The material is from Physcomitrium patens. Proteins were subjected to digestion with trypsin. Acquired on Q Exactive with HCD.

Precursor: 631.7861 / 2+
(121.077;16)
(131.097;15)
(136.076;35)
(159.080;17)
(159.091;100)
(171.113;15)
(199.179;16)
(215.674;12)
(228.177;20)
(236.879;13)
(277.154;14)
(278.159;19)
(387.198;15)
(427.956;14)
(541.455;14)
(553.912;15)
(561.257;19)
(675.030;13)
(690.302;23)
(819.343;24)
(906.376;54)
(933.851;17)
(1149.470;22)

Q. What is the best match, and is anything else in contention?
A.
1) IGWSEESSPDR (99%)

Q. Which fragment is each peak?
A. imm W = 159.091, b_2 = 171.113, y_3 = 387.198, y_5 = 561.257, y_6 = 690.302, y_7 = 819.343, y_8 = 906.376, y_10 = 1149.470

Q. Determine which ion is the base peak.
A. The m/z 159.091 peak is imm W, meaning the immonium ion of tryptophan.

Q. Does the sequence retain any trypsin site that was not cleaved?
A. Count: 0.